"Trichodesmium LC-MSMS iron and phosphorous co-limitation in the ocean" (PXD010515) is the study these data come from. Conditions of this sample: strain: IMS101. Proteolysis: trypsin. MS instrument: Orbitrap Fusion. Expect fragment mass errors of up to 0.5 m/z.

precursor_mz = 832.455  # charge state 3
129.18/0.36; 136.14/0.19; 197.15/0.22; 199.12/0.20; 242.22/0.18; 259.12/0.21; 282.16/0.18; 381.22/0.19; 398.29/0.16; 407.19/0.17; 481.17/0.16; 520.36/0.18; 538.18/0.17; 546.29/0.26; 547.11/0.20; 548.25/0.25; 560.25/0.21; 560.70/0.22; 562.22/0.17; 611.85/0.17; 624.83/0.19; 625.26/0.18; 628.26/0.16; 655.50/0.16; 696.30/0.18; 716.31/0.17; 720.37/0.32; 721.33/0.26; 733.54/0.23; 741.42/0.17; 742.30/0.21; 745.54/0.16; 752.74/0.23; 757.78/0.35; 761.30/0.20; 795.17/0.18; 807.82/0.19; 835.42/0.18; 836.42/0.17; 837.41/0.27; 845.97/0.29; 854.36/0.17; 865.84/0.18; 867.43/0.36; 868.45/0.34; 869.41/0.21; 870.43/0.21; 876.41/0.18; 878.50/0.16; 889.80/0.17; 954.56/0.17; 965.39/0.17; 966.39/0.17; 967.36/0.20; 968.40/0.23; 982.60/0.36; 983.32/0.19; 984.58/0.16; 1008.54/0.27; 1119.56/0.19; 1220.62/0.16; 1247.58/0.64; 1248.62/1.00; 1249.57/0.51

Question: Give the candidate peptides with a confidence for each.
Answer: KLGISEIQLHEPALVFGDSSNLK - 99%

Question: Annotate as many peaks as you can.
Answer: 1248.62 = b(11), 1247.58 = y(12), 1249.57 = b(11) isotope, 982.60 = b(9), 867.43 = y(8), 129.18 = y(1)-H2O, 757.78 = y(14)++, 720.37 = y(7), 548.25 = y(5), 560.25 = b(10)++, 1119.56 = b(10), 282.16 = b(3)-NH3, 625.26 = b(11)++, 242.22 = b(2) or y(2)-H2O, 966.39 = y(9), 741.42 = b(7), 954.56 = a(9), 481.17 = b(5)-H2O, 628.26 = b(6)